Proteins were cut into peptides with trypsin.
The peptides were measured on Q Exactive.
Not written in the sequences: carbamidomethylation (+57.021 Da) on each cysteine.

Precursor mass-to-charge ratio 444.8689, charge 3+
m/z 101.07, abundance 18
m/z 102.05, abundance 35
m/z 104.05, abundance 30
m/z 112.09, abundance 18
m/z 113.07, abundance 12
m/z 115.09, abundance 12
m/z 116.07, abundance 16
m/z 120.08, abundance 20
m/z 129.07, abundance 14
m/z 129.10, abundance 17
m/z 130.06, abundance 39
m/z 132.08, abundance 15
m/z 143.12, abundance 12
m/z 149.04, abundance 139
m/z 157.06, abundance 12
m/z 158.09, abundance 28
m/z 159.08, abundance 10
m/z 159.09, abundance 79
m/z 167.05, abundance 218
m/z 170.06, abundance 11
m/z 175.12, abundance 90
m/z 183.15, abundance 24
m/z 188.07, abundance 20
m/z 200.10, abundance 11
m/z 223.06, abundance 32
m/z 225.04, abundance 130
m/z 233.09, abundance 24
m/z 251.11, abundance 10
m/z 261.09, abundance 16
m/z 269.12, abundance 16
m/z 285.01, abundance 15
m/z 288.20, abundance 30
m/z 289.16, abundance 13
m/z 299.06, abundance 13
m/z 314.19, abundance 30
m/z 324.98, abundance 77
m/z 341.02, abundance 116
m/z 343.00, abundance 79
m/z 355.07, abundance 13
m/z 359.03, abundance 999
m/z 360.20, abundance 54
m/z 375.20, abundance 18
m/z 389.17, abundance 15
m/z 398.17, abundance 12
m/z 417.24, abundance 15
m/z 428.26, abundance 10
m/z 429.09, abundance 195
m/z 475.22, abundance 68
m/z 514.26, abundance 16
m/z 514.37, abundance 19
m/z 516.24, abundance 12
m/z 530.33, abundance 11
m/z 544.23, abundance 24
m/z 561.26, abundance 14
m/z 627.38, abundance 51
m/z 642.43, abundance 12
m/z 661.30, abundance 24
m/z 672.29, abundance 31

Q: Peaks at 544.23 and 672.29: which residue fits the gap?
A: The spacing of 128.06 matches glutamine (Q), whose residue mass is 128.06.

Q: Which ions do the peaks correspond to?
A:
  175.12 y1
  159.09 immonium W
  475.22 y4
  360.20 y3
  102.05 a1
  672.29 b5
  158.09 y1-NH3
  544.23 b4
  661.30 y5
  112.09 immonium R-NH3
  101.07 immonium Q
  269.12 b2-NH3
  289.16 y2
  516.24 a4

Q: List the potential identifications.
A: EREEQWDANR (99%)

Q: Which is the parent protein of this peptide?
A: Major antigen (Bma-lfi-1.2, A0A4E9EQ38), residues 1676 to 1685.

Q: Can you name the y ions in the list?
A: y1, y2, y3, y4 and y5.

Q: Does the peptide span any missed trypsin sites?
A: The chain stayed uncut after R2, which makes 1.

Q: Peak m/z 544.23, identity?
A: The peak at m/z 544.23 is b4: the first 4 residues (EREE), charge 1+.